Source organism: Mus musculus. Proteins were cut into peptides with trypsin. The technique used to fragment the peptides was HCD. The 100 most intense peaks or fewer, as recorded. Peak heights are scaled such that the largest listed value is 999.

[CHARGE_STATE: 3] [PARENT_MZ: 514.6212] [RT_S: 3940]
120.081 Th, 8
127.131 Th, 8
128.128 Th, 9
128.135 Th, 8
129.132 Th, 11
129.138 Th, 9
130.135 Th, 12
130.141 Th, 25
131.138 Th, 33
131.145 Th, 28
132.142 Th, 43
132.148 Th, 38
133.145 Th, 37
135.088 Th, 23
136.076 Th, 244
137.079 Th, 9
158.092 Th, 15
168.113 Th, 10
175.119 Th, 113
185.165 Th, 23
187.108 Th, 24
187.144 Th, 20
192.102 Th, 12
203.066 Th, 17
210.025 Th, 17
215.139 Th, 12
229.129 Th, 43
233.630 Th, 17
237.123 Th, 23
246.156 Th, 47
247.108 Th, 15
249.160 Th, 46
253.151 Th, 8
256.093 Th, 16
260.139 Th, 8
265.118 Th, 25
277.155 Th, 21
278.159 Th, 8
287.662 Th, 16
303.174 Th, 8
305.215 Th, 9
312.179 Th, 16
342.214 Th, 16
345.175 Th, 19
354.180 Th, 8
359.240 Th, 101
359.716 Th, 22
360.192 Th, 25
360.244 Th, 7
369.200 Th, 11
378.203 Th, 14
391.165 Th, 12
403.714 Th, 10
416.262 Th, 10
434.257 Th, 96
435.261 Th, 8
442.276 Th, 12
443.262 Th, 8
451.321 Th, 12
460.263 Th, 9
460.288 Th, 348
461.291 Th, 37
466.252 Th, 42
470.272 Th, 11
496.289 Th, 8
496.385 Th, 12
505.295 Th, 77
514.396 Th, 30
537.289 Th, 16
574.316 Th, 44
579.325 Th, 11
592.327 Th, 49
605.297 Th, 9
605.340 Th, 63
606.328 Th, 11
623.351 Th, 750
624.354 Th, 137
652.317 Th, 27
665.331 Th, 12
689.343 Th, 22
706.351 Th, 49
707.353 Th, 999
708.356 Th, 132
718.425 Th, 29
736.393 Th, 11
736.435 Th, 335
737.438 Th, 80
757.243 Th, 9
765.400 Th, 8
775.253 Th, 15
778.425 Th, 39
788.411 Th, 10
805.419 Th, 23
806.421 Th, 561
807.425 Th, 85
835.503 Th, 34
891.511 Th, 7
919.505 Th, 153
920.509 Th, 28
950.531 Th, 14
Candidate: [+304.2071]-EASDVLYTIAR
Reliability: 99%
Modified residues: a TMTpro tag on the N-terminus
Elemental formula: C62[13C]7H113N15[15N]2O22
Calculated mass: 1540.8422 Da
Mass error: -0.3 ppm
Share of listed intensity explained: 90%
Cleavages seen: 10 of 10
Order not shown by the fragments: none
What each peak is: 127.131 [tag reporter]; 128.128 [tag reporter]; 128.135 [tag reporter]; 129.132 [tag reporter]; 129.138 [tag reporter]; 130.135 [tag reporter]; 130.141 [tag reporter]; 131.138 [tag reporter]; 131.145 [tag reporter]; 132.142 [tag reporter]; 132.148 [tag reporter]; 133.145 [tag reporter]; 136.076 [immonium Y]; 137.079 [immonium Y+i]; 158.092 [y1-17]; 175.119 [y1]; 187.144 [internal TI-28]; 203.066 [internal SD]; 215.139 [internal TI]; 229.129 [y2-17]; 237.123 [internal YT-28]; 246.156 [y2]; 247.108 [internal YT-18]; 249.160 [internal LY-28]; 265.118 [internal YT]; 277.155 [internal LY]; 278.159 [internal LY+i]; 303.174 [y5-18^2]; 305.215 [intact tag]; 312.179 [y5^2]; 342.214 [y3-17]; 359.240 [y3]; 359.716 [y6-18^2]; 360.192 [internal LYT-18]; 360.244 [y3+i]; 378.203 [internal LYT]; 434.257 [b1]; 435.261 [b1+i]; 442.276 [y4-18]; 443.262 [y4-17]; 460.288 [y4]; 461.291 [y4+i]; 505.295 [b2]; 574.316 [b3-18]; 592.327 [b3]; 605.340 [y5-18]; 606.328 [y5-17]; 623.351 [y5]; 624.354 [y5+i]; 689.343 [b4-18]; 707.353 [b4]; 708.356 [b4+i]; 718.425 [y6-18]; 736.435 [y6]; 737.438 [y6+i]; 778.425 [a5]; 788.411 [b5-18]; 806.421 [b5]; 807.425 [b5+i]; 835.503 [y7]; 891.511 [a6]; 919.505 [b6]; 920.509 [b6+i]; 950.531 [y8]